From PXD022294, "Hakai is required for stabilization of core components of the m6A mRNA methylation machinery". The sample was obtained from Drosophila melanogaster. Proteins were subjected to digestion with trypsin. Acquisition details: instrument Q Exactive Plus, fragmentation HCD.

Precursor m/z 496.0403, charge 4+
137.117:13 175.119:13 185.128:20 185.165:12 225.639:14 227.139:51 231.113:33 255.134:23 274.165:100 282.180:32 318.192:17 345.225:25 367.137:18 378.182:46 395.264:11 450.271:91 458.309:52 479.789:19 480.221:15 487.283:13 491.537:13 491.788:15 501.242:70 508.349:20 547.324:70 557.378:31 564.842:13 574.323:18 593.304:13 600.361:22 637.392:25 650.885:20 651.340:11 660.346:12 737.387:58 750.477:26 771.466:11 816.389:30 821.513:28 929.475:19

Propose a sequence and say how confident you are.
QVK(+8.01)GPYTAVAHALEIIPR(+10.01)
How sure: 99%
Other possibilities: none in contention

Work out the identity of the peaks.
y1 at 185.128; y2 at 282.180; y3 at 395.264; y4 at 508.349; y5 at 637.392; y6 at 750.477; y7 at 821.513; y8++ at 479.789; y10++ at 564.842; y11++ at 600.361; y12++ at 650.885; parent-H2O++++ at 491.537; parent-NH3++++ at 491.788

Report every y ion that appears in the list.
y1, y2, y3, y4, y5, y6, y7, y8, y10, y11 and y12.

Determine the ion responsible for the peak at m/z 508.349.
For m/z 508.349, the assignment is y4: the last 4 residues (IIPR), charge 1+.

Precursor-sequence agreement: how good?
The error is +2.3 ppm, given a calculated m/z of 496.0392.